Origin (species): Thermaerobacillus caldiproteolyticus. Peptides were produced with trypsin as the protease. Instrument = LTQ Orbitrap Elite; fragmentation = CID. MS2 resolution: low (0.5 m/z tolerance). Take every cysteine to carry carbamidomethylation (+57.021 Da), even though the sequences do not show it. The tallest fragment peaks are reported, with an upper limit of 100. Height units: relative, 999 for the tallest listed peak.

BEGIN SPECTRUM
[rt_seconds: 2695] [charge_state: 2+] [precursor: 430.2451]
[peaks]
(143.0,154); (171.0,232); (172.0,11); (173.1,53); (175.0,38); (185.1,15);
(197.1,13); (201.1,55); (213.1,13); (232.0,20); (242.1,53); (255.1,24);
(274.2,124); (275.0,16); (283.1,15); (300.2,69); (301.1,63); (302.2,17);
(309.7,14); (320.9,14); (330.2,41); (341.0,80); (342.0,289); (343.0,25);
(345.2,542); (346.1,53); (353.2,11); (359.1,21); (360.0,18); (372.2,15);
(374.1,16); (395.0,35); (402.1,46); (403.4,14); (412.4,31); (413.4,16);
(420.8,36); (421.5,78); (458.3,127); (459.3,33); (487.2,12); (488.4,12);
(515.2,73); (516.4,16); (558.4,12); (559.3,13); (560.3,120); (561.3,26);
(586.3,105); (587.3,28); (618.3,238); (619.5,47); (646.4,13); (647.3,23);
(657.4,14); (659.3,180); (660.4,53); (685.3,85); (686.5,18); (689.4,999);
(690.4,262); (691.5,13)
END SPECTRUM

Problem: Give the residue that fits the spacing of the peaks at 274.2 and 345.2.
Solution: The step is 71.0; alanine (A) has residue mass 71.0 and matches it.

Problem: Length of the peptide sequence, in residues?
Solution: 8 amino acid residues.

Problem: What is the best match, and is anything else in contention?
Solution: AVACLAVR - 0.99

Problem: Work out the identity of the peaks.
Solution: 143.0 a2 | 171.0 b2 | 175.0 y1 | 242.1 b3 | 274.2 y2 | 345.2 y3 | 402.1 b4 | 458.3 y4 | 459.3 y4 13C | 515.2 b5 | 516.4 b5 13C | 586.3 b6 | 587.3 b6 13C | 618.3 y5 | 619.5 y5 13C | 685.3 b7 | 686.5 b7 13C | 689.4 y6 | 690.4 y6 13C

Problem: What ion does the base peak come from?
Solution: Assignment for m/z 689.4: y6, i.e. the last 6 residues (ACLAVR), charge 1+.

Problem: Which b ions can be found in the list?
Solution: b2, b3, b4, b5, b6 and b7.

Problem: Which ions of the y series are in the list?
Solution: y1, y2, y3, y4, y5 and y6.